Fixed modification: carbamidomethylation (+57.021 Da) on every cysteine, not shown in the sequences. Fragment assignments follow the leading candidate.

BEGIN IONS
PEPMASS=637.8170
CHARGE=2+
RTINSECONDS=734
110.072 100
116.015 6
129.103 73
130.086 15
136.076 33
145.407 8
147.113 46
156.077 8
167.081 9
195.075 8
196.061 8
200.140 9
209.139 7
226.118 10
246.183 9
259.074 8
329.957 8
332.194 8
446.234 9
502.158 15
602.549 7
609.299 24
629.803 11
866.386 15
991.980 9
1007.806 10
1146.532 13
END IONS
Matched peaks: 147.11 y1, 246.18 y2, 1146.53 y10, 866.39 b8, 129.10 y1-18, 130.09 y1-17, 136.08 immonium Y
Putative peptide: KGVTYDSDYVK
Reliability: 90%
Calculated monoisotopic mass: 1273.6190 Da; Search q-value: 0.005; Measured neutral mass: 1273.619 Da; Stretches of unproven order: G2-D8

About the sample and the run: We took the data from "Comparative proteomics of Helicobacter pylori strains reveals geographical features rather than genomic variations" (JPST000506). Conditions of this sample: organism: Helicobacter pylori. The digestion used trypsin.